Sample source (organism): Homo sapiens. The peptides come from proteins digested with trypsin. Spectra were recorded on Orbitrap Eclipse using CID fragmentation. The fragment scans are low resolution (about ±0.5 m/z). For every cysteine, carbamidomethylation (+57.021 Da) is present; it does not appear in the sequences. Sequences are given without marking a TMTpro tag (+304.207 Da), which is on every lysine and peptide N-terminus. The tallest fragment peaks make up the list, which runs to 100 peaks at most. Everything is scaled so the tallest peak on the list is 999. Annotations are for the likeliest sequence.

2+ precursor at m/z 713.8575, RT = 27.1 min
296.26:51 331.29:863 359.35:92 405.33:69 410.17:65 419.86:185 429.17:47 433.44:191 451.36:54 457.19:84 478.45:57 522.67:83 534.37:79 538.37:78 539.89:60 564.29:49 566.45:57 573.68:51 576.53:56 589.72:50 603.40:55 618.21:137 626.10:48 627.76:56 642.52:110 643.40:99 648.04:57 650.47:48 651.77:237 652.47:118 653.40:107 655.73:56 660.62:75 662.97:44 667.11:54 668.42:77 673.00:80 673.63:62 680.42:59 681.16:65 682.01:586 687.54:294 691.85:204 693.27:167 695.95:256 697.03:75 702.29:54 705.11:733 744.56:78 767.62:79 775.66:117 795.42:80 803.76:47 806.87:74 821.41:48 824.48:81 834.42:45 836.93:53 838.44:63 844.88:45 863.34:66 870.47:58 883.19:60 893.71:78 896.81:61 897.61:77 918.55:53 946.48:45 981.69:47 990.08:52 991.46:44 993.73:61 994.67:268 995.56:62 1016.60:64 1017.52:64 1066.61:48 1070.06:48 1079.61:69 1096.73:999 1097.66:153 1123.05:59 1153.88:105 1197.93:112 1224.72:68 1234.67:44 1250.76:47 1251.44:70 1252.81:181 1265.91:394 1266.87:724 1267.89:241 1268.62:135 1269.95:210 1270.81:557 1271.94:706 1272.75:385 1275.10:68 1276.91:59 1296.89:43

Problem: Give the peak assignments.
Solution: y3 at 331.29, y8 at 994.67, b1 at 433.44, b5 at 981.69, b6 at 1096.73, b8 at 1252.81, b6-NH3 at 1079.61, b8-H2O at 1234.67, a4 at 767.62, parent-H2O++ at 705.11, y8 iso1 at 995.56, b6 iso1 at 1097.66

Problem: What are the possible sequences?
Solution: QTTCWDGVR
ID confidence: secure

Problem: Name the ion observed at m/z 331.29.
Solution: Assignment for m/z 331.29: y3, i.e. the last 3 residues (GVR), charge 1+.